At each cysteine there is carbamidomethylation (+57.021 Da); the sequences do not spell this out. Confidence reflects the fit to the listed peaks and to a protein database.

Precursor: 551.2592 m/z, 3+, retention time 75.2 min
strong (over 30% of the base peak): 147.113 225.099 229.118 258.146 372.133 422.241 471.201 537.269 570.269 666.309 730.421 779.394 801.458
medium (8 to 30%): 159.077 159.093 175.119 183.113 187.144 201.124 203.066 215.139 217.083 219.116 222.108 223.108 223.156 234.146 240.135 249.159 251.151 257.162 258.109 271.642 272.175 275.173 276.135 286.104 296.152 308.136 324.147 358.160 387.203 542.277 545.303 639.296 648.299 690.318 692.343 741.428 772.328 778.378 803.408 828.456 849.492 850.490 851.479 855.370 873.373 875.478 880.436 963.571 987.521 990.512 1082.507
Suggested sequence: SHM(ox)VVSDTLEDFQK - 99%
Error: -0.1 ppm | Backbone bonds with an ion: 11 of 13 | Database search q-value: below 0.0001 | Precursor neutral mass: 1650.756 Da
Annotated peaks: y1 at 147.113, int(TL-CO) at 187.144, int(SD) at 203.066, int(TL) at 215.139, int(DT) at 217.083, b2 at 225.099, y2-H2O at 257.162, y2-NH3 at 258.146, y2 at 275.173, int(FQ) at 276.135, b3-CH4SO at 308.136, int(LED) at 358.160, b3 at 372.133, y3 at 422.241, b4 at 471.201, y4 at 537.269, a5 at 542.277, b5 at 570.269, b6-H2O at 639.296, y5-H2O at 648.299, y5 at 666.309, b7 at 772.328, y6 at 779.394, b8-H2O at 855.370, b8 at 873.373, y7 at 880.436, y9 at 1082.507

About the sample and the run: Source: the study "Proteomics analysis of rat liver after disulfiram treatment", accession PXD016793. Source species: Rattus norvegicus. Recorded for this sample: strain: Sprague-Dawley; material: liver; treatment: none (standard diet alone); dose: 0 mg/kg body weight; medium: standard diet; time: 12 weeks. Digested with trypsin. Data were collected with HCD fragmentation on Q Exactive.